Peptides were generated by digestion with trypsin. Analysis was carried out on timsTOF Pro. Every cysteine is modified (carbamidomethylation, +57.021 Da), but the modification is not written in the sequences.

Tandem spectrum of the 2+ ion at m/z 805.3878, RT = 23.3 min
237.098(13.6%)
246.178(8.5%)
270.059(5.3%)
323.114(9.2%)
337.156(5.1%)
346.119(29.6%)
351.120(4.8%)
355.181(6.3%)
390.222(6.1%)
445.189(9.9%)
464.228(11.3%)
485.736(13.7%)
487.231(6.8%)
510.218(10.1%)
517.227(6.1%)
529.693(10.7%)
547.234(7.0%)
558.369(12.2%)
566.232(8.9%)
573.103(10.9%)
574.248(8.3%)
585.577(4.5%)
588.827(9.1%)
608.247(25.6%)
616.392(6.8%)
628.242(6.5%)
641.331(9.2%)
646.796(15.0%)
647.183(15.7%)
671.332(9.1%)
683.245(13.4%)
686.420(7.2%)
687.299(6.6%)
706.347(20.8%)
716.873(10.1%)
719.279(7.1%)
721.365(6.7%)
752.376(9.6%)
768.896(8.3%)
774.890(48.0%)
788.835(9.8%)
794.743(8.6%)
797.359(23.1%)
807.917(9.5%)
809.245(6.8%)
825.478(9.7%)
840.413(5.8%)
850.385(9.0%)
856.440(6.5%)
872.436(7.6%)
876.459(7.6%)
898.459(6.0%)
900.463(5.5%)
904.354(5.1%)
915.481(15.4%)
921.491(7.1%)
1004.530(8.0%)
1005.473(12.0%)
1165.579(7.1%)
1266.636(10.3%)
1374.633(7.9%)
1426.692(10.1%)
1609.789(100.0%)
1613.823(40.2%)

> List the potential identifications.
NACVYSDNQQALVK (confidence 99%)

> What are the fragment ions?
346.12 [b3] | 608.25 [b5] | 915.48 [y8] | 558.37 [y5] | 445.19 [b4] | 246.18 [y2] | 686.42 [y6] | 1165.58 [y10] | 898.46 [y8-NH3]

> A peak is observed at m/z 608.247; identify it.
At m/z 608.247 the ion is b5, which denotes the first 5 residues (NACVY), charge 1+.

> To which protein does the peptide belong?
histidine kinase (SAMN05444388_1215, A0A1M5VXE4), residues 362 to 375.

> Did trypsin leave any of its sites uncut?
No missed sites.